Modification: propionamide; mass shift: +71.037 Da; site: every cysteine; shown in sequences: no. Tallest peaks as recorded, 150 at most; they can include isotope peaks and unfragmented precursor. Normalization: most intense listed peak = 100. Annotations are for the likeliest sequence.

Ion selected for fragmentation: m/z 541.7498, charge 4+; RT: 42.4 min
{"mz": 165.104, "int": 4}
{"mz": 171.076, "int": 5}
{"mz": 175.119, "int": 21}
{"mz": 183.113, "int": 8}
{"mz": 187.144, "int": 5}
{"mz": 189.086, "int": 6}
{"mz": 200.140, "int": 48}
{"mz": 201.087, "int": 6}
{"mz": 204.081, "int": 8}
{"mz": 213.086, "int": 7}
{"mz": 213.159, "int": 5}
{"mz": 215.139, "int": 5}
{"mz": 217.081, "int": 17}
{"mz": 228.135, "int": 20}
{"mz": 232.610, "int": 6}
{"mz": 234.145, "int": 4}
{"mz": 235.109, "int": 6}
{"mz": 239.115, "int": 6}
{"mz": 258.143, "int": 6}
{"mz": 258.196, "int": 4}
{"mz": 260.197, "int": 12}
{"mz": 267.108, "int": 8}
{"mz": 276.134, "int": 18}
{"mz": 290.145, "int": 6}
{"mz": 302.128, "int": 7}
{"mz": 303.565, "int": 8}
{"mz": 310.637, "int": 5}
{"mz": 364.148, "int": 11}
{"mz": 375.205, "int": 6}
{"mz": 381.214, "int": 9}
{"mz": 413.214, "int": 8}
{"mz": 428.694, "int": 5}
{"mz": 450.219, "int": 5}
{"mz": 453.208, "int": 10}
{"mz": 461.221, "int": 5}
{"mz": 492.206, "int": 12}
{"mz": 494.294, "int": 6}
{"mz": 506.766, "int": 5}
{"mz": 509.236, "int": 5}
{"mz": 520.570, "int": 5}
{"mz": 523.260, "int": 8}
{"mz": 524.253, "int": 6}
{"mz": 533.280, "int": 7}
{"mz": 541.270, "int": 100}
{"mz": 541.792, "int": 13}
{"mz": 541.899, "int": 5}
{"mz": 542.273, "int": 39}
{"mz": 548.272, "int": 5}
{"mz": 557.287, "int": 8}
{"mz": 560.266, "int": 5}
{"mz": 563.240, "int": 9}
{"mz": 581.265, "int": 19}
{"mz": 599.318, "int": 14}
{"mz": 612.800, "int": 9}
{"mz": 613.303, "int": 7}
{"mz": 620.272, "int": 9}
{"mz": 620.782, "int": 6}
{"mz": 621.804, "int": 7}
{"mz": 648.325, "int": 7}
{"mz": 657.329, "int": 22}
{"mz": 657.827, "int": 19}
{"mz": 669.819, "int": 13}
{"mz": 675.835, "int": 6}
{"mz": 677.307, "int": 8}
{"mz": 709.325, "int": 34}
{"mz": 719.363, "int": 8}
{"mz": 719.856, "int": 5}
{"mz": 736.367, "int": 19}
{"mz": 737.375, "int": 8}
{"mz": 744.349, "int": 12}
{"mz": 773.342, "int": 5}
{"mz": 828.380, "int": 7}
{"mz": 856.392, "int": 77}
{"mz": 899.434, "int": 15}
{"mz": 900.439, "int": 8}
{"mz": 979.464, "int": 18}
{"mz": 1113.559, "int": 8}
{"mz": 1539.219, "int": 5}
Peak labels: 657.329 is y11 2+ | 657.827 is y11 2+ isotope | 736.367 is y6 | 217.081 is b2 | 899.434 is y7 | 599.318 is y5 | 744.349 is y12 2+ | 492.206 is b4 | 364.148 is b3 | 453.208 is SVHE internal | 612.800 is y10-H2O 2+ | 620.272 is b5 | 557.287 is y9 2+ | 1113.559 is y9 | 900.439 is y7 isotope | 737.375 is y6 isotope | 413.214 is y3 | 828.380 is y14-NH3 2+ | 613.303 is y10-H2O 2+ isotope | 648.325 is y11-H2O 2+ | 621.804 is y10 2+ | 189.086 is a2 | 258.143 is y2-H2O | 450.219 is y7 2+ | 548.272 is y9-H2O 2+ | 461.221 is HSVH internal | 506.766 is y8 2+
Peptide: TDFQQGCAETLYHSVHEK
Estimated confidence: 99%
Formula: C93H138N26O32S; Mass error: +0.5 ppm; Explained intensity: 29%; Organism: Bos taurus; Order not shown by the fragments: T1-D2, S14-V15, H16-K18

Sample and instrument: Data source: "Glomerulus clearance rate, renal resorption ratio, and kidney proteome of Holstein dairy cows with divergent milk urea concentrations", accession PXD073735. organism=Bos taurus. Experimental condition: strain: German Holstein; material: kidney cortex and medulla; medium: total mixed ration, 15% crude protein. Protease used: trypsin. Instrument used: Q Exactive HF.